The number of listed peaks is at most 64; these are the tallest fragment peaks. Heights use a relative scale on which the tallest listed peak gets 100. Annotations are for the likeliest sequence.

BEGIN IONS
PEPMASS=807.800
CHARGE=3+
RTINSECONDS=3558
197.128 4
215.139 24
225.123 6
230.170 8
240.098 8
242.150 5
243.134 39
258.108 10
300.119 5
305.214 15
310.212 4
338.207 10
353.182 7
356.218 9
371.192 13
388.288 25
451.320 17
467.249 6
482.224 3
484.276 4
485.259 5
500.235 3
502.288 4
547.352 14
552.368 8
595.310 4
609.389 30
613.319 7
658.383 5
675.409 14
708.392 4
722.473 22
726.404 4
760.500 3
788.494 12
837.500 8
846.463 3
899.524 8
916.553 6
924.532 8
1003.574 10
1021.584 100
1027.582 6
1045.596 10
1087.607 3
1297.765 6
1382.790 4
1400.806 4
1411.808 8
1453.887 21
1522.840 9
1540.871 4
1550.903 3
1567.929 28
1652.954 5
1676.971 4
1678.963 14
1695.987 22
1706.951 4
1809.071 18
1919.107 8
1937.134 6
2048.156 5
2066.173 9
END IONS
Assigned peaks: 215.139 -> a2, 225.123 -> b2-H2O, 240.098 -> int(EQ-H2O), 242.150 -> int(QL), 243.134 -> b2, 258.108 -> int(EQ), 300.119 -> int(PSD), 305.214 -> intact tag, 338.207 -> b3-H2O, 353.182 -> int(IEQ-H2O), 356.218 -> b3, 371.192 -> int(IEQ), 451.320 -> y1, 467.249 -> b4-H2O, 484.276 -> int(LIEQ), 485.259 -> b4, 502.288 -> y7-H2O(2+), 547.352 -> int(NK[TMTpro]), 552.368 -> y2, 595.310 -> b5-H2O, 609.389 -> y3, 613.319 -> b5, 675.409 -> int(QNK[TMTpro]), 708.392 -> b6-H2O, 722.473 -> y4, 726.404 -> b6, 788.494 -> int(LQNK[TMTpro]), 837.500 -> y5, 924.532 -> y6, 1003.574 -> y7-H2O, 1021.584 -> y7, 1382.790 -> b9-H2O, 1400.806 -> b9, 1453.887 -> y8, 1550.903 -> y9-NH3, 1567.929 -> y9, 1678.963 -> y10-NH3, 1695.987 -> y10, 1809.071 -> y11, 1919.107 -> y12-H2O, 1937.134 -> y12, 2048.156 -> y13-H2O, 2066.173 -> y13
Leading candidate: ELIEQLQNK[TMTpro]PSDLGTK[TMTpro]
Reliability: 99%
Other candidates: none in contention
Formula: C94[13C]14H183N23[15N]4O34; Monoisotopic mass: 2420.3772 Da; Explained intensity: 81%; Backbone bonds with an ion: 14 of 15; Protein match: Stress-induced-phosphoprotein 1 (Stip1, O35814); Location: 154-169; Precursor neutral mass: 2420.378 Da; Residues whose order the peaks leave open: E1-L2

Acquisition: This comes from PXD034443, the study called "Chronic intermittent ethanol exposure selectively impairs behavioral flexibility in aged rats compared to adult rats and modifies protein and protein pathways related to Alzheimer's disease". Sample origin: Rattus norvegicus. Sample details: material: hippocampus; time: young adult (8 weeks old at start); tmt mix: ethanol gavage and water gavage rats; fraction: 23. The proteins had been digested by trypsin. Data acquired on Q Exactive HF.